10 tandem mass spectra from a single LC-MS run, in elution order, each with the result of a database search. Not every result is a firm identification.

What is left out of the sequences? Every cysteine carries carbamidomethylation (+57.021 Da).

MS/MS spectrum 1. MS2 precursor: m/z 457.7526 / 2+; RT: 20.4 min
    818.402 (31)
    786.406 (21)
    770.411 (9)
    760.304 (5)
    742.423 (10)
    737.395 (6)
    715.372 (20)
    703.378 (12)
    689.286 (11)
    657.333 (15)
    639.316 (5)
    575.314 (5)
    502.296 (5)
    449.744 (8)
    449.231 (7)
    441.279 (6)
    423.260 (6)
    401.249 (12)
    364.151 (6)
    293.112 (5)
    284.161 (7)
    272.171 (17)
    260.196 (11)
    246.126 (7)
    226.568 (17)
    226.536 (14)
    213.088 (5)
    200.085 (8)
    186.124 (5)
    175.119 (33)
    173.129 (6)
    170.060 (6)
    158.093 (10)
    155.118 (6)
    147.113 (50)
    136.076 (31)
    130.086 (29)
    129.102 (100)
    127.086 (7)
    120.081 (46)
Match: KAYEYLK - 0.99
Marked peaks:
129.10 → y1-H2O
147.11 → y1
136.08 → imm(Y)
130.09 → y1-NH3
786.41 → y6
715.37 → y5
260.20 → y2
449.23 → p-NH3^2
364.15 → int(AYE)
423.26 → y3

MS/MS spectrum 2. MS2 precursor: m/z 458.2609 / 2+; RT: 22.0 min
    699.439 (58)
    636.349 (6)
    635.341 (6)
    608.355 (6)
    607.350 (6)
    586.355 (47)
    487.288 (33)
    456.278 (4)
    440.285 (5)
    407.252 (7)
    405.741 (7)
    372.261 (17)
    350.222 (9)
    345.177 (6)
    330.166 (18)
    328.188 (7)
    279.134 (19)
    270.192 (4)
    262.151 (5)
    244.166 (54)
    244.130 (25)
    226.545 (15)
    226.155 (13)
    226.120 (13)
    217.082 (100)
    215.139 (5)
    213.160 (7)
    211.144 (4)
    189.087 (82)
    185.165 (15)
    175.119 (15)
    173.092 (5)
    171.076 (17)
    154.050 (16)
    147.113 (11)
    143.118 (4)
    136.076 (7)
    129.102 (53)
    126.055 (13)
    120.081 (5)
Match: SELVDKPK - 0.99
Marked peaks:
217.08 → b2
189.09 → a2
699.44 → y6
244.17 → y2
129.10 → y1-H2O
586.36 → y5
487.29 → y4
244.13 → int(DK)
330.17 → b3
372.26 → y3
185.17 → int(LV-CO)
226.16 → y2-H2O
147.11 → y1
350.22 → y6^2
405.74 → y7-H2O^2
328.19 → int(LVD)
213.16 → int(LV)
456.28 → int(LVDK)

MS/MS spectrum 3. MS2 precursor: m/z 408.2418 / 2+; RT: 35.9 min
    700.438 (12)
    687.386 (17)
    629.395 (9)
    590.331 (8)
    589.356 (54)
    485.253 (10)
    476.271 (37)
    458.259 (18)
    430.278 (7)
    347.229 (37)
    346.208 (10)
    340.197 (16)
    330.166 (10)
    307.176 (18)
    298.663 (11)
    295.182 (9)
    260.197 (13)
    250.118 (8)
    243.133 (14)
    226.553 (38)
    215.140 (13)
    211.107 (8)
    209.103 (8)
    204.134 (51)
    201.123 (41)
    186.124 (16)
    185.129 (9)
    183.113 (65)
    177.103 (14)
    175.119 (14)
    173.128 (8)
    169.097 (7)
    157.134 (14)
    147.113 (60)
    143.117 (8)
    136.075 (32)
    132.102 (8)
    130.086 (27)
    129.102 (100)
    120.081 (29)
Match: no reliable match

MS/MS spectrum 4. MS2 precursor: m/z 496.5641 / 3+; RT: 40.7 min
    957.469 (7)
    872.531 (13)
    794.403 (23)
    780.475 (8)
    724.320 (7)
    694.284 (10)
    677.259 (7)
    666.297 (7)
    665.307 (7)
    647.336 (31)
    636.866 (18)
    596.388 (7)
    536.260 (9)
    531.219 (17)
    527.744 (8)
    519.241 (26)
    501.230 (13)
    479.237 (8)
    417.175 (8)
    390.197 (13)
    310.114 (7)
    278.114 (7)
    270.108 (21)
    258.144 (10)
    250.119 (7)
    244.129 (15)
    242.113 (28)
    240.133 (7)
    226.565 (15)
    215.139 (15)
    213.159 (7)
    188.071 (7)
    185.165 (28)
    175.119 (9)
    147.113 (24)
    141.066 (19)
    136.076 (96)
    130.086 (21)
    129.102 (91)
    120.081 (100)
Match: GTE[Dehydrated]FNYFKENEK - 0.50 / GT[Dehydrated]EFNYFKENEK - 0.35
Marked peaks, taking the likeliest candidate:
120.08 → imm(F)
136.08 → imm(Y)
129.10 → y1-H2O
647.34 → y5
242.11 → a3
519.24 → y4
147.11 → y1
794.40 → y6
130.09 → y1-NH3
270.11 → b3
141.07 → b2-H2O
531.22 → b5
501.23 → y4-H2O
390.20 → y3
258.14 → y2-H2O
694.28 → b6
536.26 → y8^2
527.74 → y8-NH3^2
417.18 → b4
479.24 → y7^2
278.11 → int(NY)
250.12 → int(NY-CO)
665.31 → y10^2
957.47 → y7
677.26 → b6-NH3

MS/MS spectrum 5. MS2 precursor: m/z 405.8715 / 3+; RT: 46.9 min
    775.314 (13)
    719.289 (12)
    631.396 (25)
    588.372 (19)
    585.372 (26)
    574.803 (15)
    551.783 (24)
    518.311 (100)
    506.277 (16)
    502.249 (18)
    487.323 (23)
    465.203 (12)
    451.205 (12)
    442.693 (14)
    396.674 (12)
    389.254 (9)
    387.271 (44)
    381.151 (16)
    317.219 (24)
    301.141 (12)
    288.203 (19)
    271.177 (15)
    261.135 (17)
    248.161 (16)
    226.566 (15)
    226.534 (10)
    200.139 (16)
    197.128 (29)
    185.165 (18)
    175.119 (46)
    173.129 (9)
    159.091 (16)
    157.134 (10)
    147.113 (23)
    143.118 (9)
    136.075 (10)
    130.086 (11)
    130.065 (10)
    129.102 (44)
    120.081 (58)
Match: DDRSFTFVTK - 0.50
Marked peaks:
120.08 → imm(F)
129.10 → y1-H2O
147.11 → y1
248.16 → y2
130.09 → y1-NH3

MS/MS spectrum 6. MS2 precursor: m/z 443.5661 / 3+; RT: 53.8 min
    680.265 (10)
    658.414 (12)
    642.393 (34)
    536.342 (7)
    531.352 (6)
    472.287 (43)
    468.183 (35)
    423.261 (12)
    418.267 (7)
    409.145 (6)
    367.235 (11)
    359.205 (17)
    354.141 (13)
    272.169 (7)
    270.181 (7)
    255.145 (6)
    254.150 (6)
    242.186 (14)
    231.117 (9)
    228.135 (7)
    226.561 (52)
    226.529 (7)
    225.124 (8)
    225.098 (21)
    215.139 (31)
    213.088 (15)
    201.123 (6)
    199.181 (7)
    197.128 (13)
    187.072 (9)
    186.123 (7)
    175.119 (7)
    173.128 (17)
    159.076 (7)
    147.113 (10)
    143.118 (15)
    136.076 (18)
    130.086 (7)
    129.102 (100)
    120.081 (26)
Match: SHENPDIIKLY - 0.99
Marked peaks:
468.18 → b4
225.10 → b2
136.08 → imm(Y)
354.14 → b3
423.26 → y3
680.27 → b6
536.34 → y4

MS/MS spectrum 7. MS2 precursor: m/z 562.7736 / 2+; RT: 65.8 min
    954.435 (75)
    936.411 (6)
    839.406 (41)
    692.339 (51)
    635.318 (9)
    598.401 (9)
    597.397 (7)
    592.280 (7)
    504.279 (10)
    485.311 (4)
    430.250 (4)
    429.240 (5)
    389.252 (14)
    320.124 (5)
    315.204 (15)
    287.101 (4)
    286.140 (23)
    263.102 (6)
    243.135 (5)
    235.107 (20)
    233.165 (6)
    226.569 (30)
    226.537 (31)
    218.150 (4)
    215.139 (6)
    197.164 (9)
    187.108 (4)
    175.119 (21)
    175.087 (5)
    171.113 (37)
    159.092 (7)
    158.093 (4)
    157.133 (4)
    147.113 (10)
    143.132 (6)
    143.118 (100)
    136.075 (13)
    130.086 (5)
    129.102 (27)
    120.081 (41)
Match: AVDFGMDTLR - 0.99
Marked peaks:
143.12 → a2
954.44 → y8
692.34 → y6
839.41 → y7
120.08 → imm(F)
171.11 → b2
286.14 → b3
175.12 → y1
235.11 → int(DF-CO)
389.25 → y3
504.28 → y4
635.32 → y5
215.14 → int(TL)
263.10 → int(DF)
320.12 → int(DFG)
158.09 → y1-NH3

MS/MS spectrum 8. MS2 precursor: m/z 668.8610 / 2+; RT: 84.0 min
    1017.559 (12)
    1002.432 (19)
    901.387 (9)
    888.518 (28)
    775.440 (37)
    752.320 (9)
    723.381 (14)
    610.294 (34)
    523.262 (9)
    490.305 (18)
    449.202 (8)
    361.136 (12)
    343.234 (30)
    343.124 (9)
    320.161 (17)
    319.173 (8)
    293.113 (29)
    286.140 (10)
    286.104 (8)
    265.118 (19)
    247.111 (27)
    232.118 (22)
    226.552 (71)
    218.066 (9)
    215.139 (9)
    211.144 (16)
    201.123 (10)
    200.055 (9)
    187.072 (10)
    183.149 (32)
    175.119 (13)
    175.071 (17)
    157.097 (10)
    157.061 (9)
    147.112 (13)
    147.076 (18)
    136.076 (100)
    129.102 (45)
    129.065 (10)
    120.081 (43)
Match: GVYEIGIDFPVK - 0.99
Marked peaks:
136.08 → imm(Y)
129.10 → a2
120.08 → imm(F)
775.44 → y7
343.23 → y3
293.11 → int(YE)
888.52 → y8
265.12 → int(YE-CO)
490.31 → y4
320.16 → b3
147.11 → y1
1017.56 → y9
157.10 → b2
286.14 → int(GID)
449.20 → b4

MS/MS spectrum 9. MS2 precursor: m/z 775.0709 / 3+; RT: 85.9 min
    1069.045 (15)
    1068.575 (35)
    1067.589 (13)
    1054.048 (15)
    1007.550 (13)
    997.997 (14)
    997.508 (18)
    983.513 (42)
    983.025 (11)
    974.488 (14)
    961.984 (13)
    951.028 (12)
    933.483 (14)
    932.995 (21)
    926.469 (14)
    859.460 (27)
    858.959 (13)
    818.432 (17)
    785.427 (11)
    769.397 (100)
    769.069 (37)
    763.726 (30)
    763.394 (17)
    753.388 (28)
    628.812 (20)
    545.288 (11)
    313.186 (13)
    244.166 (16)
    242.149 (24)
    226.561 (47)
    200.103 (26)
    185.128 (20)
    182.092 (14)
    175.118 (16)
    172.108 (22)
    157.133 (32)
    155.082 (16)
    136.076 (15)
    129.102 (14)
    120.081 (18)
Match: QAIAALIDRDFICNQVLQGR plus a sodium ion in place of a proton (+21.982 Da), site not determined - 0.15 / QALAALIDRDFICNQVLQGR + a sodium ion in place of a proton (+21.982 Da) (site open) - 0.15
Marked peaks, taking the likeliest candidate:
769.40 → p-NH3^3
769.07 → p-H2O^3
157.13 → int(AI-CO)
753.39 → y12^2
200.10 → b2
242.15 → int(LQ)
172.11 → a2
185.13 → int(AI)
120.08 → imm(F)
997.51 → y17-NH3^2
818.43 → b8
175.12 → y1
1054.05 → y18-NH3^2
182.09 → b2-H2O
926.47 → y15-NH3^2
974.49 → y8
961.98 → y16-NH3^2
313.19 → b3
545.29 → b10^2

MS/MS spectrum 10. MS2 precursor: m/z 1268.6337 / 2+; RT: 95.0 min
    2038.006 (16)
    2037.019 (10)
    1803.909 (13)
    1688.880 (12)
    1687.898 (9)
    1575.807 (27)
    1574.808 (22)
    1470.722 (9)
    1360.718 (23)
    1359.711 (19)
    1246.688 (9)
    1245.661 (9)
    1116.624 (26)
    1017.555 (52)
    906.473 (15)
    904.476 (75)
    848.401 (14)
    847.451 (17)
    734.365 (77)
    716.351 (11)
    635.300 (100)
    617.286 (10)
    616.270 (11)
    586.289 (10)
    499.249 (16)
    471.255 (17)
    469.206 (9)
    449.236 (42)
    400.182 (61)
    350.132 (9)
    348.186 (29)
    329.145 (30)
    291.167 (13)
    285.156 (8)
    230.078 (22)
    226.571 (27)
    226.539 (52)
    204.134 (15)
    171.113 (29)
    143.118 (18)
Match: AVNDVSFDLSQNEVLGIVGETGSGK with an M+1 precursor - 0.70 / AVNDVSFDLSENEVLGIVGETGSGK - 0.30
Marked peaks, taking the likeliest candidate:
635.30 → y7
734.37 → y8
904.48 → y10
400.18 → b4
1017.56 → y11
449.24 → y5
329.15 → int(VND)
348.19 → y4
171.11 → b2
1575.81 → y16+i
1116.62 → y12
1360.72 → y14+i
1574.81 → y16
230.08 → int(ND)
1359.71 → y14
143.12 → a2
847.45 → y9
471.26 → a5
499.25 → b5
2038.01 → y20+i
204.13 → y2
291.17 → y3
716.35 → y8-H2O
617.29 → y7-H2O
586.29 → b6
2037.02 → y20
1245.66 → y13
1470.72 → y15-NH3
350.13 → int(SFD)
1687.90 → y17
285.16 → b3

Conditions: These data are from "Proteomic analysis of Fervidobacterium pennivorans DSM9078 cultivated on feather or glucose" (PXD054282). Material from Fervidobacterium pennivorans DSM 9078 was analysed. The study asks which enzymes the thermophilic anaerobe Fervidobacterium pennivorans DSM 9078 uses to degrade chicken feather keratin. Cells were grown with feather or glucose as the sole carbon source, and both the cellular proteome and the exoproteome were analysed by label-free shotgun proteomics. Sample details: strain: DSM 9078; genome: CP003260. The protease used was trypsin. Measured on Orbitrap Exploris 480.